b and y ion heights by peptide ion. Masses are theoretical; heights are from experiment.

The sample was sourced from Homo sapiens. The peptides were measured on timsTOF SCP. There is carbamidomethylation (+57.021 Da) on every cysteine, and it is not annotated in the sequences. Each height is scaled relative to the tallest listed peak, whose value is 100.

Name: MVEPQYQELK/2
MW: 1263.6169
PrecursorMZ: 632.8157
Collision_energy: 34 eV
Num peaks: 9
360.159 95 b3
389.239 23 y3
517.298 53 y4
680.361 77 y5
808.420 18 y6
876.392 68 b7
905.473 100 y7
1005.435 69 b8
1034.515 39 y8

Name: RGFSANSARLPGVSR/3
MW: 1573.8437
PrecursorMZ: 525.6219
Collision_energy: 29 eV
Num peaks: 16
258.150 54 y5 2+
262.151 3 y2
360.675 49 b7 2+
396.193 52 b8 2+
418.241 33 y4
448.230 31 b4
474.244 34 b9 2+
515.294 35 y5
519.267 12 b5
607.823 33 b12 2+
607.834 100 y12 2+
628.378 43 y6
633.310 24 b6
700.873 45 b14 2+
709.879 42 y14 2+
720.342 14 b7

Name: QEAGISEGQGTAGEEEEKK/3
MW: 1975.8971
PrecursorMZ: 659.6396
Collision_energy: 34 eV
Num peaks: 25
275.208 53 y2
329.146 73 b3
386.167 47 b4
396.193 73 y6 2+
404.250 13 y3
460.222 58 y8 2+
499.251 70 b5
510.746 69 y9 2+
533.293 39 y4
586.283 48 b6
631.797 77 y12 2+
662.336 66 y5
696.318 59 y13 2+
715.326 23 b7
739.834 57 y14 2+
772.347 44 b8
791.378 29 y6
796.376 88 y15 2+
824.887 54 y16 2+
848.400 81 y7
860.405 100 y17 2+
919.437 56 y8
1020.484 89 y9
1077.506 50 y10
1262.586 48 y12

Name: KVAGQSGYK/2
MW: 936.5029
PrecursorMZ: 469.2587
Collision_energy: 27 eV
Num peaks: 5
228.171 91 b2
367.198 71 y3
710.347 99 y7
791.405 29 b8
809.415 100 y8

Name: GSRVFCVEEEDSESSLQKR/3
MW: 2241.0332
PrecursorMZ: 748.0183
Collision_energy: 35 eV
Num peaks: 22
301.162 32 b3
316.198 65 y5 2+
359.714 100 y6 2+
431.272 50 y3
467.751 57 y8 2+
468.224 71 b8 2+
544.357 64 y4
547.299 31 b5
589.786 82 y10 2+
631.389 33 y5
698.296 84 b12 2+
707.329 57 b6
718.421 61 y6
768.363 74 y13 2+
806.398 32 b7
847.463 31 y7
934.495 44 y8
1049.497 50 y17 2+
1049.522 39 y9
1064.483 13 b9
1178.565 30 y10
1308.552 32 b11

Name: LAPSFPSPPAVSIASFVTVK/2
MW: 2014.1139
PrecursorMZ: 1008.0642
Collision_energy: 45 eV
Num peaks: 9
246.181 46 y2
516.282 72 b5
593.366 100 y5
613.334 66 b6
680.398 54 y6
700.366 18 b7
751.435 60 y7
951.551 51 y9
1064.578 55 b11